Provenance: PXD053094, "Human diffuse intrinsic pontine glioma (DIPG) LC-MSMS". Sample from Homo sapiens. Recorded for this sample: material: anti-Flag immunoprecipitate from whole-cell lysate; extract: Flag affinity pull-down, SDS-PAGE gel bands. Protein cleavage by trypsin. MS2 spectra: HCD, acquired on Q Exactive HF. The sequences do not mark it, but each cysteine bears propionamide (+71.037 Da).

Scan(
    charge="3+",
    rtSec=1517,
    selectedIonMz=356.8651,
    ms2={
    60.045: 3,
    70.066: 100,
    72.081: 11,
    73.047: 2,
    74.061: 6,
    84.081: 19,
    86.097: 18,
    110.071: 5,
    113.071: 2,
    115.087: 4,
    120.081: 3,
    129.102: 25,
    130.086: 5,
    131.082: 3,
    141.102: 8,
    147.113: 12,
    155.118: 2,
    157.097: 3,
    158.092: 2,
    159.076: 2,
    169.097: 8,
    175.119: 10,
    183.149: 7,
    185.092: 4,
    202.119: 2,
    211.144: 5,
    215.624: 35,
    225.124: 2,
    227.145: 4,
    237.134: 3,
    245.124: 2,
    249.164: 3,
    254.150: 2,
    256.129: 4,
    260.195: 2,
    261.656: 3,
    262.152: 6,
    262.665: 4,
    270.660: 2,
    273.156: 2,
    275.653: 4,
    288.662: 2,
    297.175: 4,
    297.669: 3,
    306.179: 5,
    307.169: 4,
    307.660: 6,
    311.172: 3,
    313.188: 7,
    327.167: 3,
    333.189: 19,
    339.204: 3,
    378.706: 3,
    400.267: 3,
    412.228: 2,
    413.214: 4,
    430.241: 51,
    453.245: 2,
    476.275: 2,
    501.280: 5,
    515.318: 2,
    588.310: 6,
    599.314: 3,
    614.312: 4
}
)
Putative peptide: PSKPASAPASR, probability 99%
Intensity explained: 64% | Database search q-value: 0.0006 | Residues whose order the peaks leave open: P1-S2, P4-A5
Ion assignments: [(175.12, "y1"), (262.15, "y2"), (333.19, "y3"), (430.24, "y4"), (215.62, "y4 2+"), (501.28, "y5"), (588.31, "y6"), (378.71, "y8 2+"), (185.09, "b2"), (313.19, "b3"), (157.10, "b3 2+"), (158.09, "y1-NH3"), (245.12, "y2-NH3"), (412.23, "y4-H2O"), (413.21, "y4-NH3"), (275.65, "b6-H2O 2+"), (311.17, "b7-H2O 2+"), (131.08, "internal AS-CO"), (141.10, "internal PA-CO"), (159.08, "internal AS"), (169.10, "internal PA"), (256.13, "internal PAS"), (327.17, "internal PASA"), (60.05, "S immonium"), (70.07, "P immonium"), (84.08, "K-NH3 immonium")]